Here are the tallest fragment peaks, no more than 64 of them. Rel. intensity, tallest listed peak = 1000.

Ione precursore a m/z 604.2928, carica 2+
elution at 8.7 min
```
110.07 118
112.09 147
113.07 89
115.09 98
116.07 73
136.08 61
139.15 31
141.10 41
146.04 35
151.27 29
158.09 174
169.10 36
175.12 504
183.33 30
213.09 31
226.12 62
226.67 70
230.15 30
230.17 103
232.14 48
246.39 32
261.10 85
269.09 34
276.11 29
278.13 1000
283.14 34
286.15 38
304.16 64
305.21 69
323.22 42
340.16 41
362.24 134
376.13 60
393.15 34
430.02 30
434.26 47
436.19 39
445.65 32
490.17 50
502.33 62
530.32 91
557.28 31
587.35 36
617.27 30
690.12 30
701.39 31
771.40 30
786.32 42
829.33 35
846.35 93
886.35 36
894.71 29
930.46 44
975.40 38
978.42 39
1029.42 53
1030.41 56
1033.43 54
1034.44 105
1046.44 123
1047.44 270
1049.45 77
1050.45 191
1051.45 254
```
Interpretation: [+304.2071]-GPAGNNDCR
ID confidence: 0.99
Formula: C41[13C]7H79N15[15N]2O17S; Intensity explained: 51%; Cleavages seen: 7 of 8; Organism: Homo sapiens
Peak assignments: 175.12 -> y1, 278.13 -> y2, 393.15 -> y3, 846.35 -> y8, 362.24 -> b1, 530.32 -> b3, 587.35 -> b4, 701.39 -> b5, 930.46 -> b7, 158.09 -> y1-NH3, 261.10 -> y2-NH3, 376.13 -> y3-NH3, 490.17 -> y4-NH3, 829.33 -> y8-NH3, 502.33 -> a3, 141.10 -> int(PA-CO), 169.10 -> int(PA), 226.12 -> int(PAG), 340.16 -> int(PAGN), 112.09 -> imm R-NH3, 305.21 -> tag ion

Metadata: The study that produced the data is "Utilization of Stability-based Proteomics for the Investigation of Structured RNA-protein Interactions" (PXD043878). Biological source: Homo sapiens. Sample conditions: strain: LNCaP; material: nuclear lysate. enzyme=trypsin. The spectra come from Orbitrap Exploris 480, and fragmentation was by HCD.